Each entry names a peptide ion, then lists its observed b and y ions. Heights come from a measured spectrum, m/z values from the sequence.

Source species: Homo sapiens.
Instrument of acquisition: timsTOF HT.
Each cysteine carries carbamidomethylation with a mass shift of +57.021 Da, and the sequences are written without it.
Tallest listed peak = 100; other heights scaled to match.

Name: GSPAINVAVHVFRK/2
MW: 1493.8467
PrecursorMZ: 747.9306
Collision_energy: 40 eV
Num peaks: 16
313.151 32 b4
426.235 21 b5
450.282 29 y3
540.278 25 b6
549.351 48 y4
639.346 17 b7
686.410 47 y5
710.383 23 b8
785.478 41 y6
809.452 35 b9
856.515 100 y7
946.510 20 b10
955.584 24 y8
1045.579 13 b11
1069.626 38 y9
1182.711 22 y10

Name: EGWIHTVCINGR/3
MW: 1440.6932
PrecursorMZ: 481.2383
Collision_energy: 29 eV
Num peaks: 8
346.183 98 y3
459.267 54 y4
478.740 89 y8++
619.298 60 y5
656.833 58 y11++
718.366 45 y6
819.414 100 y7
956.473 68 y8

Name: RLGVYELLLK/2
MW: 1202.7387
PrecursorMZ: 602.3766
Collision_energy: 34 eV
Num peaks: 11
260.197 21 y2
373.281 27 y3
426.282 66 b4
486.365 16 y4
589.346 35 b5
718.388 100 b6
778.471 28 y6
831.472 66 b7
944.556 86 b8
1047.645 24 y9
1057.641 39 b9

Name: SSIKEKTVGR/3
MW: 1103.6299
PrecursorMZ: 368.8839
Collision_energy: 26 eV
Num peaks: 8
331.209 93 y3
409.248 100 y7++
432.257 67 y4
509.306 59 y9++
545.293 47 b5
560.352 89 y5
689.394 74 y6
817.489 56 y7

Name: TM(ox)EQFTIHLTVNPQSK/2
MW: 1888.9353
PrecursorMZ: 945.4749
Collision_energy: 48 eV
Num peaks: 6
459.256 100 y4
506.192 97 b4
773.415 60 y7
1117.535 74 b9
1384.758 82 y12
1641.859 49 y14

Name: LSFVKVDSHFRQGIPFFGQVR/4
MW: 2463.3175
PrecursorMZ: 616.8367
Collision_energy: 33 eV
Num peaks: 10
425.732 61 y7++
459.267 34 y4
606.336 100 y5
674.424 53 b6
726.399 77 y12++
753.404 32 y6
838.444 57 y14++
850.457 51 y7
930.002 41 b16++
945.492 26 y16++